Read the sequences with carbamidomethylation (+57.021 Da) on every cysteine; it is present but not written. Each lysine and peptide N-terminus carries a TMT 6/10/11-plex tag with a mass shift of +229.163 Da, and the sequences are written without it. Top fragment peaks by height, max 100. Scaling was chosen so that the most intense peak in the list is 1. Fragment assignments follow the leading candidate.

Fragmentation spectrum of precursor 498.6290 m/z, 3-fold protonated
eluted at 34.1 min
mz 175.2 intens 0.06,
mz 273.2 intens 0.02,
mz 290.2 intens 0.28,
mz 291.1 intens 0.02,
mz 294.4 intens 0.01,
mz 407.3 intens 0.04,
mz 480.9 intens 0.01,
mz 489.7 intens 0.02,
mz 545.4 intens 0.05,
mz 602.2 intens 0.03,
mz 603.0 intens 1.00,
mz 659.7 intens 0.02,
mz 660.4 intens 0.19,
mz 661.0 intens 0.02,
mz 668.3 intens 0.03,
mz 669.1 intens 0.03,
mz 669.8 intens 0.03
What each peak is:
* 175.2 = y1
* 290.2 = y2
* 407.3 = b3^2+
* 545.4 = b5^2+
* 603.0 = b6^2+
* 660.4 = b7^2+
Candidate: KIIFEDDR
Conf.: almost certain
Bond coverage: 4 of 7 | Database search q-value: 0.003 | Neutral mass: 1492.865 Da | Termini: one end was not made by the enzyme | Order not shown by the fragments: K1-I3, F4-E5

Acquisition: The study covers Homo sapiens and Mus musculus. Experimental condition: material: sorted blood reticulocytes; method: TMT multiplexed, SPS-MS3 with FAIMS; fraction: BPRP fraction 10. Peptides were generated by digestion with trypsin. MS2 fragmentation method: CID. Low-resolution MS/MS; allow 0.5 m/z on fragment masses.